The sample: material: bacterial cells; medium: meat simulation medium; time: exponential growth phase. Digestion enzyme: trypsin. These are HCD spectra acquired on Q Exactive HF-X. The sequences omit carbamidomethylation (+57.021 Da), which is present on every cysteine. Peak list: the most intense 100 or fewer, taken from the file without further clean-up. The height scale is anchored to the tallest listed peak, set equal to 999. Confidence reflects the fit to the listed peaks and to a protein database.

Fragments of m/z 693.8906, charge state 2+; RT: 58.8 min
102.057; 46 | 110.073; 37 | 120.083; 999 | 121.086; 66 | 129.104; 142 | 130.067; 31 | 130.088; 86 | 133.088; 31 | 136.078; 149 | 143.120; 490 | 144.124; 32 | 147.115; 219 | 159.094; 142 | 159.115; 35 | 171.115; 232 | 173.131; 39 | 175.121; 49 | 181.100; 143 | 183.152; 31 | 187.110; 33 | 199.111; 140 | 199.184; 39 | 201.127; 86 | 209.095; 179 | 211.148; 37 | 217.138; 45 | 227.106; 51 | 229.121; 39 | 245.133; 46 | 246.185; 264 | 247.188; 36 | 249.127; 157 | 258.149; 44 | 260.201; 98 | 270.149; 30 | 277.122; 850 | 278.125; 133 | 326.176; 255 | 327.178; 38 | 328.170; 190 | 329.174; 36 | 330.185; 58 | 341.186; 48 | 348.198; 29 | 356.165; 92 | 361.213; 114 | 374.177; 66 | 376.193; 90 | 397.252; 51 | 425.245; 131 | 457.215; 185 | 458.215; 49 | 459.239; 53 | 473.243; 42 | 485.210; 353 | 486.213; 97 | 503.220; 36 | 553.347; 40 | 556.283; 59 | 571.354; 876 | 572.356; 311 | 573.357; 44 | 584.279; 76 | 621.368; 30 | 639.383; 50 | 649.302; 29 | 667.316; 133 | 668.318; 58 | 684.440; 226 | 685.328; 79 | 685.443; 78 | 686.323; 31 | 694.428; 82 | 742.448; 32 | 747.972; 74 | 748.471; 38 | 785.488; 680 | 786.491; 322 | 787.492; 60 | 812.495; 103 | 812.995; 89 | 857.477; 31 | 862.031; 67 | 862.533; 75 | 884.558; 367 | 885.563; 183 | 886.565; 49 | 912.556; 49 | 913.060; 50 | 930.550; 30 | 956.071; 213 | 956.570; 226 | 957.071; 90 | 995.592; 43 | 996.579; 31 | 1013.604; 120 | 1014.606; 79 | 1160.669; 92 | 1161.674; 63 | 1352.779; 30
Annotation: y1 (147.115) | y2 (246.185) | y3 (361.213) | y5 (571.354) | y6 (684.440) | y7 (785.488) | y8 (884.558) | y9 (1013.604) | y10 (1160.669) | b2 (227.106) | b3 (374.177) | b4 (503.220) | y1-18 (129.104) | y1-17 (130.088) | y5-18 (553.347) | y9-18 (995.592) | y9-17 (996.579) | b2-18 (209.095) | b3-18 (356.165) | b4-18 (485.210) | b5-18 (584.279) | b6-18 (685.328) | a1 (102.057) | a2 (199.111) | int(VT-28) (173.131) | int(LP-28) (183.152) | int(VT) (201.127) | int(LP) (211.148) | int(PF-28) (217.138) | int(EV) (229.121) | int(PF) (245.133) | int(FE-28) (249.127) | int(FE) (277.122) | int(PLD) (326.176) | int(FEV) (376.193) | int(PLDV) (425.245) | int(PFEV) (473.243) | F immonium (120.083) | F immonium iso1 (121.086) | y2 iso1 (247.188) | int(FE) iso1 (278.125) | int(PLD) iso1 (327.178) | b4-18 iso1 (486.213) | y5 iso1 (572.356) | y5 iso2 (573.357) | y6 iso1 (685.443) | y7 iso1 (786.491) | y7 iso2 (787.492) | y8 iso1 (885.563) | y8 iso2 (886.565) | y9 iso1 (1014.606) | y10 iso1 (1161.674)
Rank 1: EPFEVTLPLDVK
ID confidence: 0.99
Modifications: none
Theoretical neutral mass: 1385.7442 Da
Bond coverage: 9 of 11
Species: Brochothrix thermosphacta
Precursor neutral mass: 1385.767 Da